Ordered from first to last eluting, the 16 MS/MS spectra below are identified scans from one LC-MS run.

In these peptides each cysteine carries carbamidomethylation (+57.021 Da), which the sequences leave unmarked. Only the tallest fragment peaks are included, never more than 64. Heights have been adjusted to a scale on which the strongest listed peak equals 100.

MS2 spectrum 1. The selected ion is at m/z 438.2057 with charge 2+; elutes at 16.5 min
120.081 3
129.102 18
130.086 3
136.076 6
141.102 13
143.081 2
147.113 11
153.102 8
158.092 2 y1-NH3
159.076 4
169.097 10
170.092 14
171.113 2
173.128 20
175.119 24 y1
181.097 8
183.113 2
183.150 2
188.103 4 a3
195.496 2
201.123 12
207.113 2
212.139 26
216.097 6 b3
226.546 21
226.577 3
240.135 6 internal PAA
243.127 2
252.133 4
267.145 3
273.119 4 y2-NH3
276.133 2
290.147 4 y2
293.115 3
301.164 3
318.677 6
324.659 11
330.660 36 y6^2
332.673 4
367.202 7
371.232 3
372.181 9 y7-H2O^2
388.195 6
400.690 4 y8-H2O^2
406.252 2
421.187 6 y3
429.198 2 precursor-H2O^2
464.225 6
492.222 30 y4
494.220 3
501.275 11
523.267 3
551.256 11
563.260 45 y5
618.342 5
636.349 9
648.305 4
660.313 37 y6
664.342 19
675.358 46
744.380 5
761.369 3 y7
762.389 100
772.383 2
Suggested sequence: GGTPAAMDR (prob. 99%)
Monoisotopic mass: 874.3967 Da | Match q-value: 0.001 | Neutral mass: 874.397 Da

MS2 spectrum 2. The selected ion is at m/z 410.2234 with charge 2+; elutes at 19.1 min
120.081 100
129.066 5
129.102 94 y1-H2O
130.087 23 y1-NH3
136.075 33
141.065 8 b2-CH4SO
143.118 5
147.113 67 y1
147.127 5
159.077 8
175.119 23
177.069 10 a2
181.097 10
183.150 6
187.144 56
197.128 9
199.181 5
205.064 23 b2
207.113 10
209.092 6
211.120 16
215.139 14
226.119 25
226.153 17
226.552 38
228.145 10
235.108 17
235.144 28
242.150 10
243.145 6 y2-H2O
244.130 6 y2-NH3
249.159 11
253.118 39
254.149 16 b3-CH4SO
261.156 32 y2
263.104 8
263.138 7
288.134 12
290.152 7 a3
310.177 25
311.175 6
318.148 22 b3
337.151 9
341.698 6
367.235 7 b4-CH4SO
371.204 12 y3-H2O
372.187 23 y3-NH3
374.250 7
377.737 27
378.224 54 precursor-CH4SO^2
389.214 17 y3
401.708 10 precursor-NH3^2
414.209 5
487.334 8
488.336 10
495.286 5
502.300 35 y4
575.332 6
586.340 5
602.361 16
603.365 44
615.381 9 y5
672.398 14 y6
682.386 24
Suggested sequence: M[+15.9949]GLIQNK (prob. 99%)
Monoisotopic mass: 818.4320 Da | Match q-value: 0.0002 | Neutral mass: 818.432 Da

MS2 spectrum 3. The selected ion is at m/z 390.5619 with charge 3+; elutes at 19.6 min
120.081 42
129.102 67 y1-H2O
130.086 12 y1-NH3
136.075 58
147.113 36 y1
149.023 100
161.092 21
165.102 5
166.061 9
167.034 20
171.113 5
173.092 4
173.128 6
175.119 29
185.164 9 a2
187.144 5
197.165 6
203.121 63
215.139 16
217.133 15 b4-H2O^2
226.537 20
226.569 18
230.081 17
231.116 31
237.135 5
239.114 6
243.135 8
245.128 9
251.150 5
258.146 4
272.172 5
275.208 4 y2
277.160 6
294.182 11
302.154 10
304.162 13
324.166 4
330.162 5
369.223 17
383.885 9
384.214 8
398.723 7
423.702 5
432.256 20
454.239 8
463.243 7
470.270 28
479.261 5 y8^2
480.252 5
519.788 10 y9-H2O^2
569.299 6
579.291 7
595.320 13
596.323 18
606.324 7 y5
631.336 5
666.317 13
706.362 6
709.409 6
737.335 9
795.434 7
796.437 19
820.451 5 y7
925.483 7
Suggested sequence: LVHTIAEMKK (prob. 90%)
Monoisotopic mass: 1168.6638 Da | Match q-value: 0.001 | Neutral mass: 1168.664 Da

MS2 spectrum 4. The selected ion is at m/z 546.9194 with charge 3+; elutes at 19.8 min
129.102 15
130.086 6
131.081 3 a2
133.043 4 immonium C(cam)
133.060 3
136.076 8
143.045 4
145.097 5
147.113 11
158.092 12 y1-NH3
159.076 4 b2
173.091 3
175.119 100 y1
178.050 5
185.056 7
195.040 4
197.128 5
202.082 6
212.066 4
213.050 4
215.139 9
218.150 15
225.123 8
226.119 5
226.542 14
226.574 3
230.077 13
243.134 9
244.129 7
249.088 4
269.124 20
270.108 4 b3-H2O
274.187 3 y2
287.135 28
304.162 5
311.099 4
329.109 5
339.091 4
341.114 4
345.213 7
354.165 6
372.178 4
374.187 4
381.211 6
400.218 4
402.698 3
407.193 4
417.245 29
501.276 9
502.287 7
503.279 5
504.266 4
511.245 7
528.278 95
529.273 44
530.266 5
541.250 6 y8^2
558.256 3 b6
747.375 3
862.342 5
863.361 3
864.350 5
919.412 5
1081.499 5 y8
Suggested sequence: TGEAAQPHCHFEVR (prob. 90%)
Monoisotopic mass: 1637.7369 Da | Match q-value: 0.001 | Neutral mass: 1637.736 Da

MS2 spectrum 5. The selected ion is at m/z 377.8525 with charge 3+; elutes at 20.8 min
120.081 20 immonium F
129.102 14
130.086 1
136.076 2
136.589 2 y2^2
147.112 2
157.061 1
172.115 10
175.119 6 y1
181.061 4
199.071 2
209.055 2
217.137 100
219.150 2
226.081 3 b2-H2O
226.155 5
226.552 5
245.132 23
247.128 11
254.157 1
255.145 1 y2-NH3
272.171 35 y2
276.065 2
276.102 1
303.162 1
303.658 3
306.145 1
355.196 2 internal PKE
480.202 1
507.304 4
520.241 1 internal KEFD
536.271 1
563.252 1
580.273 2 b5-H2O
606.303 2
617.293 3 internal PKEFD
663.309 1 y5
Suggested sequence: ENPKEFDPR (prob. 90%)
Monoisotopic mass: 1130.5356 Da | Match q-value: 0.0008 | Neutral mass: 1130.536 Da

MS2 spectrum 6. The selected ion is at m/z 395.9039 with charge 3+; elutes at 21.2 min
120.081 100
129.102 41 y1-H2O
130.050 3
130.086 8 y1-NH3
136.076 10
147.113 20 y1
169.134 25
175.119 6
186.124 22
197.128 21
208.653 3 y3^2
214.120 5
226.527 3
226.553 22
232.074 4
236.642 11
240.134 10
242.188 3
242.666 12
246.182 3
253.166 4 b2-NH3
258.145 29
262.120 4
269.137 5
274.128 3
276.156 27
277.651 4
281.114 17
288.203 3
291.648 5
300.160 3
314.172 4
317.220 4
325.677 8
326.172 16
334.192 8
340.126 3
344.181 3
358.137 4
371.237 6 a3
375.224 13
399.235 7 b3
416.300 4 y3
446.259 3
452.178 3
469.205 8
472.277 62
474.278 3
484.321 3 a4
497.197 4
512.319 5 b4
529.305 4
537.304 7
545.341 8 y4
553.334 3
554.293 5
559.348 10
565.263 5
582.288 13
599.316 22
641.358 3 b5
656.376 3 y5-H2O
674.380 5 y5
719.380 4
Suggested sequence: IREIEELRK (prob. 90%)
Monoisotopic mass: 1184.6877 Da | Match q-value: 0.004 | Neutral mass: 1184.690 Da

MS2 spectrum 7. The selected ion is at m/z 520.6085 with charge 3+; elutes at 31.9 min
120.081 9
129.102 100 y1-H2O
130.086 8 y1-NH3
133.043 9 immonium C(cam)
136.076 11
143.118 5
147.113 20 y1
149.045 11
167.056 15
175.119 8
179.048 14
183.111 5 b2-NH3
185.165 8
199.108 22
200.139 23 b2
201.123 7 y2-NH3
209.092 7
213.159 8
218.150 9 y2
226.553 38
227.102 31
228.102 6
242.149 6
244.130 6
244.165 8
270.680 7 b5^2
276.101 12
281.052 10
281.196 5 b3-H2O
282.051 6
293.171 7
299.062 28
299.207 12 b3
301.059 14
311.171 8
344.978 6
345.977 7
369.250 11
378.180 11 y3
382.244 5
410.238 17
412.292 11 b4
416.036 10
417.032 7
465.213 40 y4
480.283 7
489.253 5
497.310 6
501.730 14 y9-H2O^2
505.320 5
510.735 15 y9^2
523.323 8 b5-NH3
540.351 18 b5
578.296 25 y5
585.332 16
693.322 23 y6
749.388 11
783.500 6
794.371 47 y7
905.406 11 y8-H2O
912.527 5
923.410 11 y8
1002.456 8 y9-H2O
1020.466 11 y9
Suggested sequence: AKVLQPETDLSCAK (prob. 99%)
Monoisotopic mass: 1558.8025 Da | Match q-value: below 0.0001 | Neutral mass: 1558.804 Da

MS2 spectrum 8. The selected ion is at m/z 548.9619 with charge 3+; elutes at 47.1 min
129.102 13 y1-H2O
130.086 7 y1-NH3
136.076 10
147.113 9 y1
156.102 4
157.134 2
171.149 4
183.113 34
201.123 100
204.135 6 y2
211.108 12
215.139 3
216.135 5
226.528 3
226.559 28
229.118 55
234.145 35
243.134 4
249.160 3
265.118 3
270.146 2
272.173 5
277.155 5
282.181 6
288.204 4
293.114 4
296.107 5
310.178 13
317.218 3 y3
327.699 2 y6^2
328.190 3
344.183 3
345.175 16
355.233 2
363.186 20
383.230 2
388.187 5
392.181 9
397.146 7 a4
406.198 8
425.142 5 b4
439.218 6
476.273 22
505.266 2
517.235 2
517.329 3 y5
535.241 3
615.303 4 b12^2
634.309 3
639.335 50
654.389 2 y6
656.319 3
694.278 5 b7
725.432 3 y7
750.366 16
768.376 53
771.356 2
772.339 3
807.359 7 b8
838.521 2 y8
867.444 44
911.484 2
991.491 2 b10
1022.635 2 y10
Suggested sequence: DDGHPTAIIAHTVIGK (prob. 90%)
Monoisotopic mass: 1643.8631 Da | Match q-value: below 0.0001 | Neutral mass: 1643.864 Da
Probable co-eluting peptide: EVVEYLESK, charge 2, m/z 548.28; its peaks: b2 229.118, y2 234.145, y3 363.186, y4 476.273, y5 639.335, y6 768.376, y7 867.444

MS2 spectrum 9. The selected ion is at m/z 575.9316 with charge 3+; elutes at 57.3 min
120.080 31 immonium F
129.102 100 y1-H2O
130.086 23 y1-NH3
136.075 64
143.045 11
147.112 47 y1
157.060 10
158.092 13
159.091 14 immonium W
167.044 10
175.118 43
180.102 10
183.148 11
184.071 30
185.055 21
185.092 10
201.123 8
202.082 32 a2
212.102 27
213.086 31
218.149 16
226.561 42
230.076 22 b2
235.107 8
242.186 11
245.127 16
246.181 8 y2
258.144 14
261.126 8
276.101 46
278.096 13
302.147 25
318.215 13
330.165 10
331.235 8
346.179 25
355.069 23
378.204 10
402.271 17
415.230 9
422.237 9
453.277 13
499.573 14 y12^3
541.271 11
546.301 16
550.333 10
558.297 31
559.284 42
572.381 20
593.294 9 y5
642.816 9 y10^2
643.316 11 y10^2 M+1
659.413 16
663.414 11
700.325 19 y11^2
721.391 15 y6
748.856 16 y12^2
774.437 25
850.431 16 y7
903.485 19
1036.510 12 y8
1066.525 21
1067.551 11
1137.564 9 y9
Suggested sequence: NDPDFTWEKTDMVK (prob. 99%)
Monoisotopic mass: 1724.7716 Da | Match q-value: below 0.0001 | Neutral mass: 1724.773 Da

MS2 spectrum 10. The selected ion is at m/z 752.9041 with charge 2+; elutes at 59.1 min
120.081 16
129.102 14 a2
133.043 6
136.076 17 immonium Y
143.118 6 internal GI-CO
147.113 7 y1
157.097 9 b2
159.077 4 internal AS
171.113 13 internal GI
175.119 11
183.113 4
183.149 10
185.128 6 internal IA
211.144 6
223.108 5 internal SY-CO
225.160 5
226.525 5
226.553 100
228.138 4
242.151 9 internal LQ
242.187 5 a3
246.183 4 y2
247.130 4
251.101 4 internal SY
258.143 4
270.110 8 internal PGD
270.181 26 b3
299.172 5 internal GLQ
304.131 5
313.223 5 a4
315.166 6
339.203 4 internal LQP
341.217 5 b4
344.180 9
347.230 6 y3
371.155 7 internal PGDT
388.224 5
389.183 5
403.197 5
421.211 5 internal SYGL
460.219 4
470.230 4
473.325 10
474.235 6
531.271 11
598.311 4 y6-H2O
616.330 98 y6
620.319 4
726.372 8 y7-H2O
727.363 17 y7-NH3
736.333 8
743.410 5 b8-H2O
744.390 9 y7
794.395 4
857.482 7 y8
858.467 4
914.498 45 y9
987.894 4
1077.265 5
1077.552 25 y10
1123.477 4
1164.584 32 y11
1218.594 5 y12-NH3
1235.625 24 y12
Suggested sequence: VGIASYGLQPGDTVK (prob. 99%)
Monoisotopic mass: 1503.7933 Da | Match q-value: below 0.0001 | Neutral mass: 1503.794 Da

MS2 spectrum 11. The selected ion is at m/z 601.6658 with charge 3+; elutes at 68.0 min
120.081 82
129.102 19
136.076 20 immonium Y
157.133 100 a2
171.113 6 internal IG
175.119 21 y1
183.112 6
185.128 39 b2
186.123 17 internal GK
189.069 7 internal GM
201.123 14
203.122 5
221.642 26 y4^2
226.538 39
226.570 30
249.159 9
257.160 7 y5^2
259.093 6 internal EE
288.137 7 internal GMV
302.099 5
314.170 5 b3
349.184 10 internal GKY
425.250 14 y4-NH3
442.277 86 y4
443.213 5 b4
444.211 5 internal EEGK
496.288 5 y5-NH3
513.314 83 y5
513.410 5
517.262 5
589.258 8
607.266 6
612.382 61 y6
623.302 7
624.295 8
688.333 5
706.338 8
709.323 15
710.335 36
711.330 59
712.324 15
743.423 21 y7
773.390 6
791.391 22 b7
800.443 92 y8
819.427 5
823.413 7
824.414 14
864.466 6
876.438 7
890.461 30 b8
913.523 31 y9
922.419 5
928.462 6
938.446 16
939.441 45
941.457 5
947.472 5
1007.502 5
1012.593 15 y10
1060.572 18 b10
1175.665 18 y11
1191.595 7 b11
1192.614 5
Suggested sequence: AIEEGKYVIGMVAPAVR (prob. 99%)
Monoisotopic mass: 1801.9760 Da | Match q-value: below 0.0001 | Neutral mass: 1801.976 Da

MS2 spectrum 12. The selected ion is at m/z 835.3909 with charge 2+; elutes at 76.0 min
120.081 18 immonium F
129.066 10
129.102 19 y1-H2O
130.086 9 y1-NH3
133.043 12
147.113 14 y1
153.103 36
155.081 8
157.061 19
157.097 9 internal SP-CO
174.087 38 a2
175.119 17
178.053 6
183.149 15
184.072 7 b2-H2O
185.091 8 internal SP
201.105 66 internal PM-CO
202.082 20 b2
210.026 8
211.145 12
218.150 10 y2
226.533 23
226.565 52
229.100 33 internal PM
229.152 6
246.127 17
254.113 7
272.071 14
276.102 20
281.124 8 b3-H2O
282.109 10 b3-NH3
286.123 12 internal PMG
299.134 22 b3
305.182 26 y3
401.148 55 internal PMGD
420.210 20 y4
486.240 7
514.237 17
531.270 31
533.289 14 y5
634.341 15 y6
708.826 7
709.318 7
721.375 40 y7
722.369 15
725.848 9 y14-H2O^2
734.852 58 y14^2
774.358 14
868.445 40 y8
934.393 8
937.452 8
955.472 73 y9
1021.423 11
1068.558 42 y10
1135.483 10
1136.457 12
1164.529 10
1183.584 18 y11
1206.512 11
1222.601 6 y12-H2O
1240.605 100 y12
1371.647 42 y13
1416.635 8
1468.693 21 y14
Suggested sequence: NSPMGDLSFSTLDSAK (prob. 99%)
Monoisotopic mass: 1668.7665 Da | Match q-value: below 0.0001 | Neutral mass: 1668.767 Da

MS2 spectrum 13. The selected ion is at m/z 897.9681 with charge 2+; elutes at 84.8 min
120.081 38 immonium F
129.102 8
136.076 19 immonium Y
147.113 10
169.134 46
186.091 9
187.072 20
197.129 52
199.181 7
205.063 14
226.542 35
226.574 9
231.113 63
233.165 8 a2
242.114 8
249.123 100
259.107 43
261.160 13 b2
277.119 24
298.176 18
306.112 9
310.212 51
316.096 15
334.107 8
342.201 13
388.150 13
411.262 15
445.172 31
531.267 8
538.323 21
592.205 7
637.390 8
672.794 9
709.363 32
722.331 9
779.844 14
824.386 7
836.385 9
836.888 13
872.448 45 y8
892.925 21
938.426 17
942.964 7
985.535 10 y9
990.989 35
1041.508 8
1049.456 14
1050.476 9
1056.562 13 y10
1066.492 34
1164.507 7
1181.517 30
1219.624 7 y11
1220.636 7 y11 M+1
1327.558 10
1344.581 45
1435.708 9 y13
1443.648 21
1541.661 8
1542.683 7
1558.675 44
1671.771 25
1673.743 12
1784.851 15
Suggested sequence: LFVSEYALPGTEELAR (prob. 90%)
Monoisotopic mass: 1793.9200 Da | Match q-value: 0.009 | Neutral mass: 1793.922 Da
Probable co-eluting peptide: EFEGM[+15.9949]TPVLIDVYDQNDNRYEK, charge 3, m/z 897.74; its peaks: y1 147.113, b2 277.119, y5 709.363, y6 824.386, y8 1066.492, y9 1181.517, y10 1344.581, y11 1443.648, y12 1558.675, y13 1671.771, y14 1784.851

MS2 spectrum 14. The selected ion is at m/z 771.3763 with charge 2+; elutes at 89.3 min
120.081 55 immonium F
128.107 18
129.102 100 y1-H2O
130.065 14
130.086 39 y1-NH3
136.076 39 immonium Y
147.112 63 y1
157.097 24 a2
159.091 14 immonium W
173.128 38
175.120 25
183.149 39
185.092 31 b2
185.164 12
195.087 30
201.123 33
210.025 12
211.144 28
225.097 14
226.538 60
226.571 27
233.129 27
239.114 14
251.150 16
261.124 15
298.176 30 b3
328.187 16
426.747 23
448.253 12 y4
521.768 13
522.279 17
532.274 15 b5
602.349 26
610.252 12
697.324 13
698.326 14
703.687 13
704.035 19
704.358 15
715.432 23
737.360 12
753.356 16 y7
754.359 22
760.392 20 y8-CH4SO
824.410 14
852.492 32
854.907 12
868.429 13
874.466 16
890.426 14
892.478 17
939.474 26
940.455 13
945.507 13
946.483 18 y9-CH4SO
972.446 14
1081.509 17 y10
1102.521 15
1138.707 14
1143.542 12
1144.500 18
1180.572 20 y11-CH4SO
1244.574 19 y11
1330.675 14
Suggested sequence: SPLYAWAM[+15.9949]GTGPFK (prob. 99%)
Monoisotopic mass: 1540.7384 Da | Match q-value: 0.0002 | Neutral mass: 1540.738 Da

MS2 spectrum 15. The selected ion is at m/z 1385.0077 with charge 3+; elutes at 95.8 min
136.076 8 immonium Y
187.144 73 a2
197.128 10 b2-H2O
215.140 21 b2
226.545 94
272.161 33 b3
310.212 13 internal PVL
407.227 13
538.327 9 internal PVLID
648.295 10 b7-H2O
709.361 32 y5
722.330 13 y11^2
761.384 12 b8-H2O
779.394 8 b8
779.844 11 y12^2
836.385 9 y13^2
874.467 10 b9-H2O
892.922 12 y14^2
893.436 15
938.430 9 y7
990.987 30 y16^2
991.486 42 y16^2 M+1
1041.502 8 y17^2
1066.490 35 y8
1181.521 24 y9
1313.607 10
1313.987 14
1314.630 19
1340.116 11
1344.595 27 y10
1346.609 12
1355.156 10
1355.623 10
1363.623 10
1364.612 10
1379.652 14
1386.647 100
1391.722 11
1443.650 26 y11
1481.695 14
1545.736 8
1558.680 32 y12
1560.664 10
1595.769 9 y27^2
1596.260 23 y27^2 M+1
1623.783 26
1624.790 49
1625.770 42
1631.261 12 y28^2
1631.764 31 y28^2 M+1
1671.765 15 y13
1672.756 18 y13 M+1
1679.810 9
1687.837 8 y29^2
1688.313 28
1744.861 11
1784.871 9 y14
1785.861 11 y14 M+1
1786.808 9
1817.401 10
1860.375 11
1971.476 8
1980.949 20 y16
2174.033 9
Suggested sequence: TIGYSGSILATQSAKEFEGMTPVLIDVYDQNDNRYEK (prob. 90%)
Monoisotopic mass: 4151.9998 Da | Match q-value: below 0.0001 | Neutral mass: 4152.001 Da

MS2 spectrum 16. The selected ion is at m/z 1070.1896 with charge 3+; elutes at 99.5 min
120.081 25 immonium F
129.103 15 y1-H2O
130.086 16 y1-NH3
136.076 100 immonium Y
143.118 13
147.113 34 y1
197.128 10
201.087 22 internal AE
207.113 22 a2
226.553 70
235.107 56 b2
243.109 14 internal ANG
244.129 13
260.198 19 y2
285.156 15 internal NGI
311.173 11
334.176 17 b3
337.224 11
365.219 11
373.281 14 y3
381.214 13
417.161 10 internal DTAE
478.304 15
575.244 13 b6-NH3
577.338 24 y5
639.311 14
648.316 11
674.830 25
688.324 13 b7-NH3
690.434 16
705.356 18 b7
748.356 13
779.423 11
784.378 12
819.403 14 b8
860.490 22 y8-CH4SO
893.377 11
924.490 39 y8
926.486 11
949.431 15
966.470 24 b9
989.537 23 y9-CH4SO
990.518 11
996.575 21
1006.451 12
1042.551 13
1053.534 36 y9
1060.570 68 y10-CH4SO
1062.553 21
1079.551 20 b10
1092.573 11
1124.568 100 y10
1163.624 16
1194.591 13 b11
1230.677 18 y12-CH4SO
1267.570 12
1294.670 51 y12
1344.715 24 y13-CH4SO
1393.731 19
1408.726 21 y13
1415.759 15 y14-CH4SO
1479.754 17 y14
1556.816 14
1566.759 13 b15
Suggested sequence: YAVSNGINFIDTAEAYANGIAESM[+15.9949]LGM[+15.9949]ILK (prob. 99%)
Monoisotopic mass: 3207.5468 Da | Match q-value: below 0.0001 | Neutral mass: 3207.547 Da

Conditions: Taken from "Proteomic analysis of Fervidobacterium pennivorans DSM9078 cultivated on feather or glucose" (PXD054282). Sample from Fervidobacterium pennivorans DSM 9078. Conditions of this sample: strain: DSM 9078; genome: CP003260. Enzymatic digestion was performed using trypsin. Acquired on Orbitrap Exploris 480.